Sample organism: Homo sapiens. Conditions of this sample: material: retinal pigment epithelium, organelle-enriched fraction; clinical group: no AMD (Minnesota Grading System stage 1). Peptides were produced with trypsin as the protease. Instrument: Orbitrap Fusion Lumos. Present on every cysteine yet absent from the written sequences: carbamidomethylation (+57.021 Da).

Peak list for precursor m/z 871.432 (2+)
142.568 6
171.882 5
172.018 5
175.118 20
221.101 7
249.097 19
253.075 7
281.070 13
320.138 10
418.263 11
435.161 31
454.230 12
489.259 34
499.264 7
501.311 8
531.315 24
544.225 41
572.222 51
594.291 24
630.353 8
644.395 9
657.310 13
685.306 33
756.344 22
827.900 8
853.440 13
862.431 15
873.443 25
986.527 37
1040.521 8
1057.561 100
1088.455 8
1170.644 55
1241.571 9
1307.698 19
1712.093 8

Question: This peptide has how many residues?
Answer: Residues: 15.

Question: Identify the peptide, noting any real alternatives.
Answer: {"[-17.0265]-QHADHLALNEEIVNR": "99%"}

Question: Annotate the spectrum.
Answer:
y1: 175.118
a2: 221.101
b2: 249.097
b3: 320.138
b4: 435.161
y4: 501.311
a5: 544.225
b5: 572.222
y5: 630.353
a6: 657.310
b6: 685.306
b7: 756.344
parent-H2O++: 862.431
y7: 873.443
y8: 986.527
y9-NH3: 1040.521
y9: 1057.561
y10: 1170.644
b11: 1241.571
y11: 1307.698

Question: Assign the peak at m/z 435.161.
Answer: m/z 435.161: b4, the first 4 residues (QHAD), charge 1+.

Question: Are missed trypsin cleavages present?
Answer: Zero.

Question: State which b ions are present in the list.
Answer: b2, b3, b4, b5, b6, b7 and b11.